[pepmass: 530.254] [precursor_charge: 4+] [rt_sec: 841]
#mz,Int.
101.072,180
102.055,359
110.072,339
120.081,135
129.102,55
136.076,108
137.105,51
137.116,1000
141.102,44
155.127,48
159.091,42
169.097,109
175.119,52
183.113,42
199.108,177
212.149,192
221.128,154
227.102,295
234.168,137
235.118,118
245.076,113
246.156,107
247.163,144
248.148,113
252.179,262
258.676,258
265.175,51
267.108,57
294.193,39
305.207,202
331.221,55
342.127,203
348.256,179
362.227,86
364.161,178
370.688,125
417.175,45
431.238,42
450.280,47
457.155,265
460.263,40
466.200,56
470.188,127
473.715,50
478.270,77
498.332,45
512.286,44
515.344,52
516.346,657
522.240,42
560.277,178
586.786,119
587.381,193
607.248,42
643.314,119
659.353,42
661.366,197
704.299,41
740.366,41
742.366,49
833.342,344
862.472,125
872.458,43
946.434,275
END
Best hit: LPEHPEGGEPEDDEAPAK[Label:13C(6)15N(2)]GK[Label:13C(6)15N(2)] (confidence 0.90)
Modifications: a heavy SILAC label on K18 and a heavy SILAC label on K20
Chemical formula: C77[13C]12H136N20[15N]4O35
Explained intensity: 53%
Residues the ladder does not order: L1-E9, E11-E14, P16-A17
Matched peaks:
| m/z | ion |
|---|---|
| 102.055 | imm. E |
| 110.072 | imm. H |
| 137.116 | y(1)-H2O |
| 155.127 | y(1) |
| 212.149 | y(2) |
| 258.676 | y(5)^2+ |
| 265.175 | int. AK[Label:13C(6)15N(2)]G |
| 294.193 | y(6)^2+ |
| 305.207 | int. PAK[Label:13C(6)15N(2)] |
| 342.127 | int. PED |
| 348.256 | y(3) |
| 362.227 | int. PAK[Label:13C(6)15N(2)]G |
| 364.161 | int. PEH |
| 457.155 | int. PEDD |
| 470.188 | int. PEGGE |
| 473.715 | b(9)^2+ |
| 516.346 | y(5) |
| 522.240 | b(10)^2+ |
| 586.786 | y(11)^2+ |
| 587.381 | y(6) |
| 946.434 | b(9) |

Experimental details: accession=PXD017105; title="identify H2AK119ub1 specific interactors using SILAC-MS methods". Taxon: Homo sapiens. Sample conditions: strain: HEK293T; material: nuclear extract pull-down; extract: mononucleosome pull-down, in-gel digest; bait: H2AK119ub1 mononucleosome and unmodified H2A mononucleosome mixed. The sample was digested using trypsin. The spectra come from Q Exactive, and fragmentation was by HCD.